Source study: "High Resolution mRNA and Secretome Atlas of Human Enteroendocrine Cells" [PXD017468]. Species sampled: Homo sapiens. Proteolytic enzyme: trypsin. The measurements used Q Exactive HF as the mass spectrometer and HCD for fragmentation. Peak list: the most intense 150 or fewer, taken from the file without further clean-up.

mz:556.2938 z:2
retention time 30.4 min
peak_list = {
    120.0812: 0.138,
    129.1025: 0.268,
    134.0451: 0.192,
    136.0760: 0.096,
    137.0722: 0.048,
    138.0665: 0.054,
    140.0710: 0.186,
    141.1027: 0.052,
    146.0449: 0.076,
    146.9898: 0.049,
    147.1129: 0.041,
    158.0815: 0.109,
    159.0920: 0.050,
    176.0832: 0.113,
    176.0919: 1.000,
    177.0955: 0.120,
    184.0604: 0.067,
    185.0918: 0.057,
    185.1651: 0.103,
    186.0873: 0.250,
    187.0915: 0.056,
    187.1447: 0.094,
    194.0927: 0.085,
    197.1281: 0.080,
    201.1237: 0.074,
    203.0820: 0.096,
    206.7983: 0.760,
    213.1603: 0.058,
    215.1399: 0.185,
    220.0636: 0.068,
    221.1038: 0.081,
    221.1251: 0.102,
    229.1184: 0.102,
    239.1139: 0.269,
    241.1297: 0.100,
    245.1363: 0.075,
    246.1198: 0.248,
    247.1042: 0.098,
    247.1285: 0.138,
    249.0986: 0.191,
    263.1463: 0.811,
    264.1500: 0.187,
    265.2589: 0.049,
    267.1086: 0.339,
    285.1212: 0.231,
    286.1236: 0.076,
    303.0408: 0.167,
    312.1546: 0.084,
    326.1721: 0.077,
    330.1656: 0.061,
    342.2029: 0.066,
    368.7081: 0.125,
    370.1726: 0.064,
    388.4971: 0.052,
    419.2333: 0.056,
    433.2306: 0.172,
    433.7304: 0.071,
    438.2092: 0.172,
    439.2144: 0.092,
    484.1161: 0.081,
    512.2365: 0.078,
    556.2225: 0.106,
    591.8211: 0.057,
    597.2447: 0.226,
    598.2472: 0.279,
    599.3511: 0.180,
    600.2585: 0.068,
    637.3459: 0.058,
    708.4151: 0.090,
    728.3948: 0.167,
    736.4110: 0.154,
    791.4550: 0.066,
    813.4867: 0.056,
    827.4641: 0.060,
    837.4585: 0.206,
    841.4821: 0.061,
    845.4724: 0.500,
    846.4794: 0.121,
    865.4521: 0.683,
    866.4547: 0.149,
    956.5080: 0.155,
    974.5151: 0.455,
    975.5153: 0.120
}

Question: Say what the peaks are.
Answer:
| m/z | ion |
|---|---|
| 134.0451 | y1 |
| 229.1184 | y2-H2O |
| 239.1139 | a2 |
| 247.1285 | y2 |
| 249.0986 | b2-H2O |
| 267.1086 | b2 |
| 342.2029 | internal LVE |
| 368.7081 | b6²⁺ |
| 433.2306 | b7²⁺ |
| 433.7304 | b7²⁺ M+1 |
| 637.3459 | b5 |
| 708.4151 | a6 |
| 736.4110 | b6 |
| 827.4641 | y7-H2O |
| 837.4585 | a7 |
| 845.4724 | y7 |
| 846.4794 | y7 M+1 |
| 865.4521 | b7 |
| 866.4547 | b7 M+1 |
| 956.5080 | y8-H2O |
| 974.5151 | y8 |
| 975.5153 | y8 M+1 |

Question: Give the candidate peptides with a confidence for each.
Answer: HETRLVEID
Certainty: firm, 99%

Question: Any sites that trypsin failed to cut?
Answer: 1, after R4.

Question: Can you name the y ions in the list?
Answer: y1, y2, y7 and y8.

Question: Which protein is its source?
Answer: Prelamin-A/C (LMNA, P02545), residues 222 to 230.